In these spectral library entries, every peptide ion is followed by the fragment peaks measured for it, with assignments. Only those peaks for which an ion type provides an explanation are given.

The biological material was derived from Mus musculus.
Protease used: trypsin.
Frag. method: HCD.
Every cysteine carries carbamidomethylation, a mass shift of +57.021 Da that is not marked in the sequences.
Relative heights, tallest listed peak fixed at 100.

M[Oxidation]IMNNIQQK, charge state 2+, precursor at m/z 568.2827
mz=84.045 int=14.2 (Imm-Q-NH3)
mz=84.081 int=36.3 (Imm-K-NH3)
mz=86.097 int=52.1 (Imm-L/I)
mz=101.071 int=23.7 (Imm-Q)
mz=129.102 int=72.3 (y_1-H2O)
mz=130.086 int=25.1 (y_1-NH3)
mz=147.113 int=46.3 (y_1)
mz=197.128 int=48.0 (b_2-CH4SO)
mz=233.131 int=100.0 (a_2)
mz=258.143 int=13.1 (y_2-NH3)
mz=261.126 int=29.4 (b_2)
mz=356.192 int=15.2 (int(NIQ))
mz=385.221 int=11.4 (y_3-H2O)
mz=386.203 int=13.5 (y_3-NH3)
mz=403.230 int=11.7 (y_3)
mz=744.402 int=16.4 (y_6)
mz=875.437 int=35.0 (y_7)
Confidence: 0.99